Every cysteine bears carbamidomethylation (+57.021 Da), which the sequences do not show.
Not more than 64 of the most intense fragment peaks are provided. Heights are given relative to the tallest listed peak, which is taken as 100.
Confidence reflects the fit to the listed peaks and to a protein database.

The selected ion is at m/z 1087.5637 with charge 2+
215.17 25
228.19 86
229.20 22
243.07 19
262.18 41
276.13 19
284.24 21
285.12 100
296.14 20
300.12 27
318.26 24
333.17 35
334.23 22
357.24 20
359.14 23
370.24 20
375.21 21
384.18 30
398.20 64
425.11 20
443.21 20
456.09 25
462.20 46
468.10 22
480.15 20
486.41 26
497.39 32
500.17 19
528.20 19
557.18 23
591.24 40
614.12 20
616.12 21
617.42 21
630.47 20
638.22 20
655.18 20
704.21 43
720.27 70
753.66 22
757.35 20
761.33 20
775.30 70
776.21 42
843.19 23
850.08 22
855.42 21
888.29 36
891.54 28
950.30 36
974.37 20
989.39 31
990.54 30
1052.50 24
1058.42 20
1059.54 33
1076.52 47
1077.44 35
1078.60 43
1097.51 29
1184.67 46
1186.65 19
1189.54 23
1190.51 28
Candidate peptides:
1. NIGLVGTFSTSFTEPFTISR | 99%
Modified residues: none
Formula: C99H152N24O31
Backbone bonds with an ion: 11 of 19
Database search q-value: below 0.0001
Protein: N-acetyl-S-alkylcysteine sulfoxide monooxygenase (cmoJ, O34974)
Protein's organism: Bacillus subtilis
Precursor neutral mass: 2173.113 Da
Peak annotations: 228.19 -> b2, 262.18 -> y2, 285.12 -> b3, 357.24 -> y3-H2O, 370.24 -> a4, 375.21 -> y3, 398.20 -> b4, 480.15 -> b5-NH3, 497.39 -> b5, 638.22 -> b7-NH3, 655.18 -> b7, 720.27 -> y6, 950.30 -> y8, 1059.54 -> b11-H2O, 1078.60 -> p-H2O++, 1097.51 -> y9, 1184.67 -> y10

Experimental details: Species: Bacillus subtilis subsp. subtilis NCIB 3610 = ATCC 6051 = DSM 10. Conditions of this sample: strain: NCIB 3610; material: pellicle biofilm cells; time: 28 h. The peptides come from proteins digested with trypsin. Fragmentation by HCD. Fragments were measured at unit resolution, so match them within 0.5 m/z.